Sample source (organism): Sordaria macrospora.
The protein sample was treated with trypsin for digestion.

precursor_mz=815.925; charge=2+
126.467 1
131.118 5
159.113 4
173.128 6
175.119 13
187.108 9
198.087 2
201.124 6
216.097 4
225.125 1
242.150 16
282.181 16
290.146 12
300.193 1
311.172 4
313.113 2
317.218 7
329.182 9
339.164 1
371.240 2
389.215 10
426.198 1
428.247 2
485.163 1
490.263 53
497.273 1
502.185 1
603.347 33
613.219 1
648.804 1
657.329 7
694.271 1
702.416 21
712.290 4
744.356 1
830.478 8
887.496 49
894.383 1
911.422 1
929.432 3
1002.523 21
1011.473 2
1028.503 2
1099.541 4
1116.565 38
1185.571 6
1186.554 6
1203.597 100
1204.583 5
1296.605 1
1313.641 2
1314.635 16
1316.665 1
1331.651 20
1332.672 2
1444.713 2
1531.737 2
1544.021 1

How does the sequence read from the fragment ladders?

The precursor ion at m/z 815.925 carries charge 2+, so its neutral mass is 1629.835 Da.

We read the y series from the C-terminus, starting from water plus a proton (19.018):
y1 175.119: +156.101 = R
y2 290.146: +115.027 = D
y3 389.215: +99.069 = V
y4 490.263: +101.048 = T
y5 603.347: +113.084 = L/I
y6 702.416: +99.069 = V
y7 830.478: +128.062 = Q
y8 887.496: +57.018 = G
y9 1002.523: +115.027 = D
y10 1116.565: +114.042 = N
y11 1203.597: +87.032 = S
y12 1331.651: +128.054 = Q
Going from the last y ion to the whole peptide (MH+): 299.19 = residues not identified by this step

b series read N-terminus first; origin at a proton (1.007):
b2 187.108: +186.101 = a mass that would fit S + V
b3 300.193: +113.085 = L/I
b4 428.247: +128.054 = Q
b? 744.356: +316.109 = residues not identified by this step
b? 929.432: +185.076 = a mass that would fit A + N, or G + Q
b? 1028.503: +99.071 = V

Partial sequence: <gap 186.101>LQSNDGQVLTVDR. L is written for L/I.

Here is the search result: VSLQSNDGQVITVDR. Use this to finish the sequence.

VS weighs 186.100, for the gap of 186.101.
Calculated mass 1629.832 Da; observed 1629.835 Da.

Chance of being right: 0.99
Marked peaks:
a2: 159.113
int SL-CO: 173.128
y1: 175.119
b2: 187.108
int QS-H2O: 198.087
int SL: 201.124
int QS: 216.097
int LQ: 242.150
b3-H2O: 282.181
y2: 290.146
b3: 300.193
int SLQ-H2O: 311.172
int SLQ: 329.182
y3: 389.215
b4: 428.247
y4: 490.263
b5-H2O: 497.273
y5: 603.347
y12-H2O²⁺: 657.329
y6: 702.416
b7: 744.356
y7: 830.478
y8: 887.496
b9-H2O: 911.422
b9: 929.432
y9: 1002.523
b10-NH3: 1011.473
b10: 1028.503
y10-NH3: 1099.541
y10: 1116.565
y11: 1203.597
y12-H2O: 1313.641
y12-NH3: 1314.635
y12: 1331.651